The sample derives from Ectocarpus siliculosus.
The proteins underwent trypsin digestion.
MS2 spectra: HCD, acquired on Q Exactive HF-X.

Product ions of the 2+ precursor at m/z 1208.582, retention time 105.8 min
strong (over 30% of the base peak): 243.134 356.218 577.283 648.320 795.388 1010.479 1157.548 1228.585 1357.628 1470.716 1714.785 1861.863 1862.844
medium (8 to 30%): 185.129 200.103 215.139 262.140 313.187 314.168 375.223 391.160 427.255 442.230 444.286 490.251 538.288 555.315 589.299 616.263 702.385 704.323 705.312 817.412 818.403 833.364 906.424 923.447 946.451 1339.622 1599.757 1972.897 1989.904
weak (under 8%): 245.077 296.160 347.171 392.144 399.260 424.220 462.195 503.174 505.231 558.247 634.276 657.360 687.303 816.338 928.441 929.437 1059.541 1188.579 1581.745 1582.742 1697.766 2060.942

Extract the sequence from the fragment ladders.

The uncharged mass of the precursor at m/z 1208.582 (2+) is 2415.149 Da.

y-ion series, C-terminus onward, starting at 19.018 (water plus a proton):
y2 262.140: +243.122 = a gap consistent with D + K, or R + S
y3 375.223: +113.083 = L/I
y4 490.251: +115.028 = D
y5 577.283: +87.032 = S
y6 648.320: +71.037 = A
y7 795.388: +147.068 = F
y8 923.447: +128.059 = Q
y9 1010.479: +87.032 = S
y10 1157.548: +147.069 = F
y11 1228.585: +71.037 = A
y12 1357.628: +129.043 = E
y13 1470.716: +113.088 = L/I
y14 1599.757: +129.041 = E
y15 1714.785: +115.028 = D
y16 1861.863: +147.078 = F
y17 1989.904: +128.041 = Q
y18 2060.942: +71.038 = A
Final y -> MH+: 355.21 = a gap of unknown composition

b series, read from the N-terminus, beginning at a proton (1.007):
b2 243.134: +242.127 = a gap consistent with E + L/I, or K + N
b3 356.218: +113.084 = L/I
b4 427.255: +71.037 = A
b5 555.315: +128.060 = Q
b6 702.385: +147.070 = F
b7 817.412: +115.027 = D
b8 946.451: +129.039 = E
b9 1059.541: +113.090 = L/I
b10 1188.579: +129.038 = E

The steps fix <242.127>LAQFDELEAFSQFASDL<243.122>, where a mass stands for residues that they leave open. Mass does not tell L from I, so L stands for either.

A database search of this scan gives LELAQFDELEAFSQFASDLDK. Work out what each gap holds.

LE accounts for the 242.127 gap (calc. 242.127).
DK accounts for the 243.122 gap (calc. 243.122).
The whole peptide comes to 2415.148 Da, against 2415.149 measured.

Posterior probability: 99%
Peaks accounted for: 185.13 is int. LA, 200.10 is int. AQ, 215.14 is a2, 243.13 is b2, 245.08 is int. DE, 262.14 is y2, 313.19 is int. LAQ, 347.17 is int. AQF, 356.22 is b3, 375.22 is y3, 391.16 is int. QFD, 392.14 is int. FDE, 399.26 is a4, 427.26 is b4, 442.23 is int. ELAQ, 490.25 is y4, 505.23 is int. FDEL, 538.29 is b5-17, 555.32 is b5, 577.28 is y5, 648.32 is y6, 702.39 is b6, 795.39 is y7, 817.41 is b7, 906.42 is y8-17, 923.45 is y8, 928.44 is b8-18, 929.44 is b8-18 isotope, 946.45 is b8, 1010.48 is y9, 1059.54 is b9, 1157.55 is y10, 1188.58 is b10, 1228.59 is y11, 1339.62 is y12-18, 1357.63 is y12, 1470.72 is y13, 1581.75 is y14-18, 1582.74 is y14-18 isotope, 1599.76 is y14, 1697.77 is y15-17, 1714.79 is y15, 1861.86 is y16, 1972.90 is y17-17, 1989.90 is y17, 2060.94 is y18